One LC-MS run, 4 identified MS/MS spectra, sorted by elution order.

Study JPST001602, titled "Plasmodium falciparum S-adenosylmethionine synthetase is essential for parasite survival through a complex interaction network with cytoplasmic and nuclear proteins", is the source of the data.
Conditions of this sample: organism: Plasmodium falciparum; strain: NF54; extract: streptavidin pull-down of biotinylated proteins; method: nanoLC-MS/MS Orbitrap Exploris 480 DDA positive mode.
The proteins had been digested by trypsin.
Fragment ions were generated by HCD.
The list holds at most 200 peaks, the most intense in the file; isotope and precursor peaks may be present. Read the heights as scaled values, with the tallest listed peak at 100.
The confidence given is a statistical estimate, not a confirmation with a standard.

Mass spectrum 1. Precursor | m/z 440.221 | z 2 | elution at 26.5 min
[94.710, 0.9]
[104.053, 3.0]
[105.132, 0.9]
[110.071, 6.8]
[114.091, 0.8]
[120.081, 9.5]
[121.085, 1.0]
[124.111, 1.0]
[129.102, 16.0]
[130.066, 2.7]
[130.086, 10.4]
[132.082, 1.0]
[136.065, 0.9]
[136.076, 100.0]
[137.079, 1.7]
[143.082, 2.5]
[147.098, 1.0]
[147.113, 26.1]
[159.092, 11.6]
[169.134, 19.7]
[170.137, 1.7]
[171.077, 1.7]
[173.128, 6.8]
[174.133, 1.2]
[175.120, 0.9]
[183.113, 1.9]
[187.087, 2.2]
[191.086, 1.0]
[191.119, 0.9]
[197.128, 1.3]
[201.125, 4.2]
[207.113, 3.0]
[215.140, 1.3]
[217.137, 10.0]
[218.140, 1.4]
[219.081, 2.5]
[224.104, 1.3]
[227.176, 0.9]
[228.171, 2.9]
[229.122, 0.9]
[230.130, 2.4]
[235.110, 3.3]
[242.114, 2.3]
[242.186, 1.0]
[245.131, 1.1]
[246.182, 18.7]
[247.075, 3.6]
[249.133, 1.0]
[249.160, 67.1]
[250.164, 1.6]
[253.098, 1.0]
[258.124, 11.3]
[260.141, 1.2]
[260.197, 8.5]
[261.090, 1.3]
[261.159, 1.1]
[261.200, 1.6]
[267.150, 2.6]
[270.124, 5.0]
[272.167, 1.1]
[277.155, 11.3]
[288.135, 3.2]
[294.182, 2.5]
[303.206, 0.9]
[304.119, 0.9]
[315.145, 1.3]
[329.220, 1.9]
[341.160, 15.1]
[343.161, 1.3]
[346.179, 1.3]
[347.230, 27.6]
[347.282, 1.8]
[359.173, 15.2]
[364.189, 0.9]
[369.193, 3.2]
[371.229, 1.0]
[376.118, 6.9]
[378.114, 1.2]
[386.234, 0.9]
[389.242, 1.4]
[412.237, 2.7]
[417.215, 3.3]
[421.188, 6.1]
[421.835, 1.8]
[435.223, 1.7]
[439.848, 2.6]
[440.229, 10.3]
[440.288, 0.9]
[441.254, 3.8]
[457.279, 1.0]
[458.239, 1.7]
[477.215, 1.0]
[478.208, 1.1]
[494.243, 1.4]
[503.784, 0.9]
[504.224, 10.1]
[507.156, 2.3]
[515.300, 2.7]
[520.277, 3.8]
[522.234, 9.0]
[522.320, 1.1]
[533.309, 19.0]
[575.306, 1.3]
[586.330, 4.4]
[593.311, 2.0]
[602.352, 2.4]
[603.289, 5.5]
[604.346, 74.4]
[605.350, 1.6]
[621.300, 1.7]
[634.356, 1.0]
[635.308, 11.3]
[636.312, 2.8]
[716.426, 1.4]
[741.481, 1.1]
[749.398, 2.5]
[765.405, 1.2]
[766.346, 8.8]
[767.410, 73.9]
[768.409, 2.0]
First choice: LMDMELK 90%
Fragment ions: y1 at 147.113 | y1-H2O at 129.102 | y5 at 635.308 | y1-NH3 at 130.086 | a2 at 217.137 | y6 at 766.346 | y2 at 260.197 | y4 at 520.277 | M immonium at 104.053 | y5 M+1 at 636.312 | y2 M+1 at 261.200 | y3 at 389.242 | a2 M+1 at 218.140 | b2 at 245.131 | y2-H2O at 242.186 | y3-H2O at 371.229

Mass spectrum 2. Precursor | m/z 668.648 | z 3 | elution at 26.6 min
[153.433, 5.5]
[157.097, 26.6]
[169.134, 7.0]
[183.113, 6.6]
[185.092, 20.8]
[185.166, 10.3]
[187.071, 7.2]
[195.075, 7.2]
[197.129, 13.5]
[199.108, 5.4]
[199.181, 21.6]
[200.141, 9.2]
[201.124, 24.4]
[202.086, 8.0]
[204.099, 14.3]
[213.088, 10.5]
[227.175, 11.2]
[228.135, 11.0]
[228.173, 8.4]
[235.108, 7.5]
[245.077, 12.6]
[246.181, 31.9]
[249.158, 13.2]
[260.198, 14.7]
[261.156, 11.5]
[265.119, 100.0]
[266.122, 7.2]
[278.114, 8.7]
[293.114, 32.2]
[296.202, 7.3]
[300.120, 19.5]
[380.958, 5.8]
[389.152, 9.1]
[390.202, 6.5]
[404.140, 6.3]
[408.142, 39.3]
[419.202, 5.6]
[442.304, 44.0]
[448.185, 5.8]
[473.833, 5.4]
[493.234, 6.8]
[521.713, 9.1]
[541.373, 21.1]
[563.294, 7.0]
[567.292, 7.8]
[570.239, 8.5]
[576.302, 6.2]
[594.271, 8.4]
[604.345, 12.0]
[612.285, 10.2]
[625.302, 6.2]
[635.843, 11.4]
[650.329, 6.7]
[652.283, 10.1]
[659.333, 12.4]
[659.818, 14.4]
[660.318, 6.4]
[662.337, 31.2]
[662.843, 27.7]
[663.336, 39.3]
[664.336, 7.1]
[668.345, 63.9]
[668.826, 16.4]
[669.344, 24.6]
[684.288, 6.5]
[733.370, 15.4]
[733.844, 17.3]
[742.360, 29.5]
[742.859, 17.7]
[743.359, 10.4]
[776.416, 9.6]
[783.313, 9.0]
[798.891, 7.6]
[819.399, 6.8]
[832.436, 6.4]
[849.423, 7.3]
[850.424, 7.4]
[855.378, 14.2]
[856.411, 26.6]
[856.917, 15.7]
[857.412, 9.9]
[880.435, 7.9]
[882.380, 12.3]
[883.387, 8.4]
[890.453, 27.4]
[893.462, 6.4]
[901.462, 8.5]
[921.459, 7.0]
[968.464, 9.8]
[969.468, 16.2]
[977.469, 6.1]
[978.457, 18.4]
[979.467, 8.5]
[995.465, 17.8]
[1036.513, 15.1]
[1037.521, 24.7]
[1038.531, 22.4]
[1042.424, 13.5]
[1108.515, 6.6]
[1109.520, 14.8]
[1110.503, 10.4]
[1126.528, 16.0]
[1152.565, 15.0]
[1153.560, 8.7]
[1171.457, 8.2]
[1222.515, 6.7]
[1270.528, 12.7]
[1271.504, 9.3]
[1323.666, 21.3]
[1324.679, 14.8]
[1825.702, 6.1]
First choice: YEDIC(+57.02)PTSHNMDVPVVK 99%
Fragment ions: a2 at 265.119 | y4 at 442.304 | b3 at 408.142 | b2 at 293.114 | y2 at 246.181 | y12(2+) at 662.337 | y13(2+) at 742.360 | y12(2+) M+1 at 662.843 | y15(2+) at 856.411 | y12 at 1323.666 | y5 at 541.373 | y13(2+) M+1 at 742.859 | y13-NH3(2+) at 733.844 | y15(2+) M+1 at 856.917 | y12 M+1 at 1324.679 | y13(2+) M+2 at 743.359 | y15(2+) M+2 at 857.412 | internal DIC(+57.02) at 389.152 | y2-H2O at 228.173 | y14(2+) at 798.891 | a2 M+1 at 266.122 | y10(2+) at 563.294

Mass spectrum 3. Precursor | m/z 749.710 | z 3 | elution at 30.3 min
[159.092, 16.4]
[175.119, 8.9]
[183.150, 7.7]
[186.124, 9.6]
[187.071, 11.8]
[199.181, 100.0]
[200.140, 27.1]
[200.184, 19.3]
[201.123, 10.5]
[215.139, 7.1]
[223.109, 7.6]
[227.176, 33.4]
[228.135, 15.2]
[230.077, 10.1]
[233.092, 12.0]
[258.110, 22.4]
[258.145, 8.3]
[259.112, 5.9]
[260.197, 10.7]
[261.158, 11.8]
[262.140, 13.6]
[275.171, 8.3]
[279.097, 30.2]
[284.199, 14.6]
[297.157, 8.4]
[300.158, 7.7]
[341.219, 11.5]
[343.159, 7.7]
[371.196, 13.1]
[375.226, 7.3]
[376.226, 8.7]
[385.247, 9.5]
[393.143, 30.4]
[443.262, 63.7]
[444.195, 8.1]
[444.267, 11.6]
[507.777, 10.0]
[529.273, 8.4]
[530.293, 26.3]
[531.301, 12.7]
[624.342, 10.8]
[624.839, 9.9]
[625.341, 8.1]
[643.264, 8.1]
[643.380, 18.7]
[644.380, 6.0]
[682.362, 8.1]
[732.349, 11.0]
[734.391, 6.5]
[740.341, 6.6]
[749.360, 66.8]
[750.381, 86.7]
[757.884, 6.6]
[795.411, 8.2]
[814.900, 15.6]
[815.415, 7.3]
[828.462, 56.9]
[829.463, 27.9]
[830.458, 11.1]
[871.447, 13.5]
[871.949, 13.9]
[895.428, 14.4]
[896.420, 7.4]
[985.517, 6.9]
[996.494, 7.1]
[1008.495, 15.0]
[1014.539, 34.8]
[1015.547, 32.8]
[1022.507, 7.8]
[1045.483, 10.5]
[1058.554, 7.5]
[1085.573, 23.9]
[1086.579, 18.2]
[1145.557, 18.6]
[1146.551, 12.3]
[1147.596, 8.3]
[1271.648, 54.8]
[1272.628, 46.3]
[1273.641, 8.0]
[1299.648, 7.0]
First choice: YDNLINQQIHIYNNEIDK 99%
Fragment ions: b3 at 393.143 | b2 at 279.097 | y9 at 1145.557 | y13(2+) at 814.900 | y8 at 1008.495 | y7 at 895.428 | y14(2+) M+1 at 871.949 | y2 at 262.140 | y14(2+) at 871.447 | y9 M+1 at 1146.551 | y6 at 732.349 | b13(2+) at 815.415 | y3 at 375.226 | y12(2+) at 757.884
Likely also present: LIGEAWGQLSPAQK/2 at m/z 749.41, with b2 at 227.176 | y2 at 275.171 | b3 at 284.199 | y4 at 443.262 | y5 at 530.293 | y6 at 643.380 | y8 at 828.462 | y9 at 1014.539 | y10 at 1085.573

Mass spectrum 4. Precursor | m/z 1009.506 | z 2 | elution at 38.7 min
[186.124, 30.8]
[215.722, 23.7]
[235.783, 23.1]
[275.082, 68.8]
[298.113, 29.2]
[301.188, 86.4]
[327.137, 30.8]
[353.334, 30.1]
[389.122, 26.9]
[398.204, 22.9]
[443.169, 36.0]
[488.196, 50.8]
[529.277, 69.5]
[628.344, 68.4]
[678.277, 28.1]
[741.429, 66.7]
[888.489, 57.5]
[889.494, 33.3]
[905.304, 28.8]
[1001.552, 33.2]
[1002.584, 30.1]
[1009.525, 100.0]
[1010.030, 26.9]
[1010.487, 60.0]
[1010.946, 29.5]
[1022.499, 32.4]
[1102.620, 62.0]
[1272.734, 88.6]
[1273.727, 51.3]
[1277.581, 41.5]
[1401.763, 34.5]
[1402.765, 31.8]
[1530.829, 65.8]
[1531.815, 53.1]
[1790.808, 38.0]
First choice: GGC(+57.02)NVEEGLTIFLVNNPGK 99%
Fragment ions: y12 at 1272.734 | y3 at 301.188 | y5 at 529.277 | b3 at 275.082 | y6 at 628.344 | y7 at 741.429 | y14 at 1530.829 | y10 at 1102.620 | y8 at 888.489 | y12 M+1 at 1273.727 | b5 at 488.196 | b12 at 1277.581 | y13 at 1401.763 | y8 M+1 at 889.494 | y13 M+1 at 1402.765 | y2-H2O at 186.124 | b4 at 389.122 | y4-NH3 at 398.204